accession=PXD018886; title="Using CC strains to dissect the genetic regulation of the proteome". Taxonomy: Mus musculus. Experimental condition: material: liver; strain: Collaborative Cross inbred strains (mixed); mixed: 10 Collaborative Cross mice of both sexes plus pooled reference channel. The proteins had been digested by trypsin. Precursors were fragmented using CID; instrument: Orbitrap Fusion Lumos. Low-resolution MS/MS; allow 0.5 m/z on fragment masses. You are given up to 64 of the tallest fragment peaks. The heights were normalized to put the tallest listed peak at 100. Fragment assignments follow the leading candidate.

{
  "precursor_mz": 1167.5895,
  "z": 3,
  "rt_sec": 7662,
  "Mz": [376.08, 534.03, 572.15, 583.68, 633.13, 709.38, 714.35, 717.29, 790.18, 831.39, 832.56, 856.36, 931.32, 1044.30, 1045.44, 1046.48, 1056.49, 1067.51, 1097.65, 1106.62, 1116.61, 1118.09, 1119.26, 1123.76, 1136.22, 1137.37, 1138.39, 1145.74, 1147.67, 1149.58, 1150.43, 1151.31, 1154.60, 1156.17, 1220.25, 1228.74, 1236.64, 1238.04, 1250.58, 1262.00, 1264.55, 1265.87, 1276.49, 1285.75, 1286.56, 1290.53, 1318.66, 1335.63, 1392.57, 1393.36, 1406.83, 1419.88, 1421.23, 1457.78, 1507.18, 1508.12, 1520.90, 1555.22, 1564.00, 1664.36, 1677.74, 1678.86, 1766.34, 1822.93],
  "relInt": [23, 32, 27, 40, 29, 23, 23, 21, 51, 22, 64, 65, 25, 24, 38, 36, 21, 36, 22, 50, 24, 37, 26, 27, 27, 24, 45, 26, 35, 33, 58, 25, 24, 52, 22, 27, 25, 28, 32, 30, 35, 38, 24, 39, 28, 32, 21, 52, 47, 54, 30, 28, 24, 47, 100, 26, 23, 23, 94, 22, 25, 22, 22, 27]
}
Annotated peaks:
376.08	y3
717.29	y6
832.56	y7
931.32	y8
1045.44	y9
1290.53	y11
1677.74	y15
572.15	b3
709.38	b4
856.36	b5
534.03	b7++
583.68	b8++
1264.55	b9
633.13	b9++
790.18	b11++
1228.74	b20++
1285.75	b21++
1335.63	b22++
1392.57	b23++
1507.18	b25++
1147.67	b8-H2O
1276.49	b21-H2O++
1236.64	a9
1678.86	y15 isotope
Top candidate: [TMT6plex]-LNDHFPLVVWQTGSGTQTNMNVN[Deamidated]EVISNR
Conf.: 75%
Next best: [TMT6plex]-LNDHFPLVVWQTGSGTQTNMN[Deamidated]VNEVISNR (prob. 10%)
Protein match: Fumarate hydratase, mitochondrial (Fh, P97807)
Protein's organism: Mus musculus
Observed mass: 3499.747 Da